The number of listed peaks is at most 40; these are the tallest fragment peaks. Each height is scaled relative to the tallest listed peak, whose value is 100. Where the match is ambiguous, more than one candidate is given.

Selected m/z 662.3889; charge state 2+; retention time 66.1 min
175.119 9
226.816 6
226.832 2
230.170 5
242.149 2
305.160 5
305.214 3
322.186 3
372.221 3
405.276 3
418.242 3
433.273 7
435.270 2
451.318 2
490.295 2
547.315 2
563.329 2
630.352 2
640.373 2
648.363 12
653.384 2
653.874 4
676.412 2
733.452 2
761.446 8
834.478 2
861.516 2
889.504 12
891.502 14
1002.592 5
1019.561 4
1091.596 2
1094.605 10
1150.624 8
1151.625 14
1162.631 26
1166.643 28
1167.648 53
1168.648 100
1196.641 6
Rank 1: (tmtpro)-QGGTLQLFR - very strong, 99%
Explained intensity: 27%; Backbone bonds with an ion: 8 of 8; Order taken from the database: none
Peak labels: 175.119: y1 | 305.160: y2-NH3 | 305.214: tag ion | 322.186: y2 | 405.276: a1 | 418.242: y3-NH3 | 433.273: b1 | 435.270: y3 | 490.295: b2 | 547.315: b3 | 563.329: y4 | 630.352: b4-H2O | 648.363: b4 | 653.384: precursor-H2O^2 | 653.874: precursor-NH3^2 | 676.412: y5 | 733.452: a5 | 761.446: b5 | 834.478: y7 | 889.504: b6 | 891.502: y8 | 1002.592: b7

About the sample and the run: The protease here was trypsin. Source instrument: Orbitrap Fusion Lumos.